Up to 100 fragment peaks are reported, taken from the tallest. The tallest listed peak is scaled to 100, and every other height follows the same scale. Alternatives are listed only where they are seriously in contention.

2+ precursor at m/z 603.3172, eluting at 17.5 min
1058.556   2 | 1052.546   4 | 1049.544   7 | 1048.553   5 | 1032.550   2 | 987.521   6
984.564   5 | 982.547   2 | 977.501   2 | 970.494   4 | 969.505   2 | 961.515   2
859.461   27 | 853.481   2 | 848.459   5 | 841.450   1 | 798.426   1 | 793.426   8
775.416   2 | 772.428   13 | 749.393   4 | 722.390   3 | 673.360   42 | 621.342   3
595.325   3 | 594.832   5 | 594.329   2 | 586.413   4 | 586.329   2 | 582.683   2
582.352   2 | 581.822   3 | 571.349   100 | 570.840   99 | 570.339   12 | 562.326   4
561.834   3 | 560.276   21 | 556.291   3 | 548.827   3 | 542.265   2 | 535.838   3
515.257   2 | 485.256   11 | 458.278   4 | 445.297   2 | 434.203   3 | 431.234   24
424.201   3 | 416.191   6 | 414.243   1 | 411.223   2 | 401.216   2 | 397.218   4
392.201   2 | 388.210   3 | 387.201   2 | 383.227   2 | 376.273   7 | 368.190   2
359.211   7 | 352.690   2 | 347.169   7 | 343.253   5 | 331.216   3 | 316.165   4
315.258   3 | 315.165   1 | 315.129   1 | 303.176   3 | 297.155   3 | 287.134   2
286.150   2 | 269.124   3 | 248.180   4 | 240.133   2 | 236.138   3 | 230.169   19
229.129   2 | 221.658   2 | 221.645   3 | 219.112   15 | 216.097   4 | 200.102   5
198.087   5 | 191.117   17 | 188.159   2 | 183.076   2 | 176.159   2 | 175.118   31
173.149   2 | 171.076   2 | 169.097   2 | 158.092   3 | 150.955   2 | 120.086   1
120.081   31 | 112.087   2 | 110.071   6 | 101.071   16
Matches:
  FAQSVIEGAQR | 99%
PTMs: none | Formula: C52H84N16O17 | Calculated mass: 1204.6200 Da | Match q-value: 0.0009 | Observed mass: 1204.620 Da | Residues the ladder does not order: G8-A9
What each peak is: {"101.07": "imm. Q", "112.09": "imm. R-17", "120.08": "imm. F", "158.09": "y1-17", "175.12": "y1", "191.12": "a2", "219.11": "b2", "269.12": "AQS-18 internal", "286.15": "y2-17", "287.13": "AQS internal", "297.16": "QSV-18 internal", "303.18": "y2", "315.17": "QSV internal", "347.17": "b3", "416.19": "b4-18", "431.23": "y4", "434.20": "b4", "485.26": "y9-18^2+", "515.26": "b5-18", "542.27": "y5-18", "560.28": "y5", "673.36": "y6", "772.43": "y7", "841.45": "y8-18", "859.46": "y8", "969.51": "y9-18", "970.49": "y9-17", "987.52": "y9", "1058.56": "y10"}

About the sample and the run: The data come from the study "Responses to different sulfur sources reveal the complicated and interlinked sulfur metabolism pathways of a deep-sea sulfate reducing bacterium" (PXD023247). Organism(s): Oceanidesulfovibrio marinus. Conditions of this sample: run type: fraction series; strain: CS1; material: cells. The protein sample was treated with trypsin for digestion. Instrument and fragmentation method: Q Exactive Plus, HCD.